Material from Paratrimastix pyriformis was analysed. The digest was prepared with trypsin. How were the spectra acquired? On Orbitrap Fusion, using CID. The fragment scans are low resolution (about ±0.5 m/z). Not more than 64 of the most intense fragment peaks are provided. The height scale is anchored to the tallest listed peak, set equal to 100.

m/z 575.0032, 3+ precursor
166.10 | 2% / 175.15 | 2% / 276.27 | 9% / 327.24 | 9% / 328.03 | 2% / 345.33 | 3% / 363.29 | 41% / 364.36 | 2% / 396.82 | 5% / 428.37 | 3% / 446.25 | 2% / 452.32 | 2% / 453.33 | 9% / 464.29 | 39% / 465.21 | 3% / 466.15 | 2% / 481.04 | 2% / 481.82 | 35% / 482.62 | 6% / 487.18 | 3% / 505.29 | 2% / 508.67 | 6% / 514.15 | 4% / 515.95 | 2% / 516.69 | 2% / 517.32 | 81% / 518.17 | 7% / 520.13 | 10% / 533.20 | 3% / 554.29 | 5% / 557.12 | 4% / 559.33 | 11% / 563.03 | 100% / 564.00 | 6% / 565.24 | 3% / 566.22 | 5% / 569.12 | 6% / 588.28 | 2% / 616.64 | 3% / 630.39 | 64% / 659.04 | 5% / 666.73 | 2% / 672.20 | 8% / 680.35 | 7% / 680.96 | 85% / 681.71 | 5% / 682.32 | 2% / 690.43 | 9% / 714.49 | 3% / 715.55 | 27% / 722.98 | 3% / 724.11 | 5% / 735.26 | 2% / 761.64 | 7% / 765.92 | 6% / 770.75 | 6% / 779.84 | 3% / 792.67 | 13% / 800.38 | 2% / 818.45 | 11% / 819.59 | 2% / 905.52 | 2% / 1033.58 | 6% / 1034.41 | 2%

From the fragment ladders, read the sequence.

The precursor m/z of 575.0032 at charge 3+ translates to a neutral mass of 1721.988 Da.

y series read C-terminus first; origin at water plus a proton (19.018):
y1 175.15: +156.13 = R
y2 276.27: +101.12 = T
y3 363.29: +87.02 = S
y4 464.29: +101.00 = T
y6 690.43: +226.14 = a mass that would fit E + P, or L/I + L/I
y7 761.64: +71.21 = A
y8 818.45: +56.81 = G
The whole peptide (MH+) lies 904.55 above the last y ion, matching a gap (residues unknown)

The b series is read from the N-terminus and starts from a proton (1.007):
b ion 588.28: +587.27 = a gap (residues unknown)
b ion 792.67: +204.39 = a mass that would fit F + G, or G + M(+15.99)
b ion 905.52: +112.85 = L/I
b ion 1033.58: +128.06 = a mass that would fit Q, or A + G

Combined: [gap 587.27][gap 204.39]LGA[gap 226.14]TSTR. These steps give only the mass of each gap. L = Leu or Ile.

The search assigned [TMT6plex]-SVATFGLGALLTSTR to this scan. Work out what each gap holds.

The gap of 587.27 is [TMT6plex]-SVAT, calculated 587.348.
The gap of 204.39 is FG, calculated 204.090.
The gap of 226.14 is LL, calculated 226.168.
Whole peptide: calculated 1721.988 Da, measured 1721.988.

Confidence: very high
Interpreted peaks:
680.96,b12++
517.32,b9++
630.39,b11++
363.29,y3+
464.29,y4+
481.82,b8++
715.55,b13-H2O++
792.67,b6+
818.45,y8+
559.33,y5-H2O+ or y11-H2O++
276.27,y2+
453.33,b7++
690.43,y6+
761.64,y7+
1033.58,b9+
465.21,y4+ isotope
345.33,y3-H2O+
364.36,y3+ isotope
175.15,y1+
588.28,b4+
1034.41,b9+ isotope
446.25,y4-H2O+
905.52,b7+
819.59,y8+ isotope